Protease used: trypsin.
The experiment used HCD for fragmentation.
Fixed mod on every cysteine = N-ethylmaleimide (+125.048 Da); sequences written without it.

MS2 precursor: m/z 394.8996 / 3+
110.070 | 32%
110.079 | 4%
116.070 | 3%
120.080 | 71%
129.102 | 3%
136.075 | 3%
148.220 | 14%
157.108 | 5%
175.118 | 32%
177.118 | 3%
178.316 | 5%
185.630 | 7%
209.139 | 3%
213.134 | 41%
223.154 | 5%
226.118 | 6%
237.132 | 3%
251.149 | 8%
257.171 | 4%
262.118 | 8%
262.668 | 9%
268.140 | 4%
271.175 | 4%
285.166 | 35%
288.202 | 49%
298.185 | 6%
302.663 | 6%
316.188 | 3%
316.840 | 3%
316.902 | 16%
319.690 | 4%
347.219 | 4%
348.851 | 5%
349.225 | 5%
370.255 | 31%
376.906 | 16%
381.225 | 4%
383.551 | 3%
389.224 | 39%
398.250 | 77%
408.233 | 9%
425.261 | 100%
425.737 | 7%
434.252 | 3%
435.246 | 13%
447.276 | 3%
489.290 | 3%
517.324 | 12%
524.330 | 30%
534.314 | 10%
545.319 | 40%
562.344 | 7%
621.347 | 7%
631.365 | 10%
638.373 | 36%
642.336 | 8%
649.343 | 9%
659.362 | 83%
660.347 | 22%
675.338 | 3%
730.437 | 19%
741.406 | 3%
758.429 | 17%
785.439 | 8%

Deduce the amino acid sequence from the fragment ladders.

The 3+ precursor at m/z 394.8996 corresponds to a neutral mass of 1181.677 Da.

For the y series, read from the C-terminus and start from water plus a proton (19.018):
y1 175.118: +156.100 = R
y2 288.202: +113.084 = L/I
y3 425.261: +137.059 = H
y4 524.330: +99.069 = V
y5 638.373: +114.043 = N
y6 785.439: +147.066 = F
Last y -> MH+ (whole peptide): 397.25 = a gap that this step does not resolve

In the b series, reading runs from the N-terminus and begins at a proton (1.007):
b2 285.166: +284.159 = a gap, perhaps Q + R
b3 398.250: +113.084 = L/I
b4 545.319: +147.069 = F
b5 659.362: +114.043 = N
b6 758.429: +99.067 = V
MH+ minus water minus the last b ion: 406.24 = a gap that this step does not resolve

Result: [284.159]LFNVHLR, incomplete where a mass is shown. Read L as L or I.

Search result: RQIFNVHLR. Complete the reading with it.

- RQ: calculated 284.160, observed 284.159
Whole peptide: calculated 1181.678 Da, measured 1181.677.

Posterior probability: 99%
Fragment annotation:
  110.070 H immonium
  120.080 F immonium
  157.108 y1-H2O
  175.118 y1
  209.139 int(VH-CO)
  213.134 y3++
  223.154 int(HL-CO)
  237.132 int(VH)
  251.149 int(HL)
  257.171 a2
  262.118 int(FN)
  262.668 y4++
  268.140 b2-NH3
  271.175 y2-NH3
  285.166 b2
  288.202 y2
  319.690 y5++
  370.255 a3
  381.225 b3-NH3
  389.224 precursor-NH3+++
  398.250 b3
  408.233 y3-NH3
  425.261 y3
  517.324 a4
  524.330 y4
  545.319 b4
  621.347 y5-NH3
  631.365 a5
  638.373 y5
  642.336 b5-NH3
  659.362 b5
  730.437 a6
  741.406 b6-NH3
  758.429 b6
  785.439 y6